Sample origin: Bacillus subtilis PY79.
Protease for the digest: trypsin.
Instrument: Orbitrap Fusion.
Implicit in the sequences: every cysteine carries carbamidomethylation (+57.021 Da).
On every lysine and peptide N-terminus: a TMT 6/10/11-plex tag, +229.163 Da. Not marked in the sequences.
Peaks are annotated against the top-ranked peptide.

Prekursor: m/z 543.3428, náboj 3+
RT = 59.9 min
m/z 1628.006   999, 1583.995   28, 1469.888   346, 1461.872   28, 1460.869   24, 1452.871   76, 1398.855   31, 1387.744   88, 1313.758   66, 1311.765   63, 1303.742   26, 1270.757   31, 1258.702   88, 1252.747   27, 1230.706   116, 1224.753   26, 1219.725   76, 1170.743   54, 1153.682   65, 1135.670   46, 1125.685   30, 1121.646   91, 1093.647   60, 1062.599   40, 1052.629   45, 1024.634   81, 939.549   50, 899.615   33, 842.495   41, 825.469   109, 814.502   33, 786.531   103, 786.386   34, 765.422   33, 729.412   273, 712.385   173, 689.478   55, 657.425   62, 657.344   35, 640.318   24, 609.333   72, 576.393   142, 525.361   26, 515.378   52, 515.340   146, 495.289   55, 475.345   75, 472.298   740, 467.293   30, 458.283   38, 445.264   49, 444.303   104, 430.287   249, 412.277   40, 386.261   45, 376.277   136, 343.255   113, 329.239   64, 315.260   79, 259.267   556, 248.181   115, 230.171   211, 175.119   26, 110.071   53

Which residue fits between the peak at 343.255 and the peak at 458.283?
The observed gap, 115.028, agrees with the residue mass of aspartate (D), 115.027.

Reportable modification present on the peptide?
Negative.

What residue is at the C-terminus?
Lysine [K].

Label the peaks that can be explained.
mz,ion
376.277,y1 +K
475.345,y2 +V
576.393,y3 +T
689.478,y4 +L
786.531,y5 +P
899.615,y6 +L
1170.743,y8 +RD
343.255,b1 +I
458.283,b2 +D
729.412,b4 +RD
842.495,b5 +L
939.549,b6 +P
1052.629,b7 +L
1153.682,b8 +T
1252.747,b9 +V
712.385,b4-NH3
825.469,b5-NH3
1135.670,b8-H2O
315.260,a1
430.287,a2
814.502,a5
1024.634,a7
1125.685,a8
1224.753,a9
230.171,intact tag

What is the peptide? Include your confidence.
IDRDLPLTVK [high]

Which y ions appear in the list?
y1, y2, y3, y4, y5, y6 and y8.

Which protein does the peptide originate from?
Putative rRNA methyltransferase YqxC (yqxC, P19672), residues 47 to 56.

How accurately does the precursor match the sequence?
The mass error is -0.5 ppm, as the calculated m/z is 543.3431.

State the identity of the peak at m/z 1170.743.
It is y8 at m/z 1170.743: the last 8 residues (RDLPLTVK), charge 1+.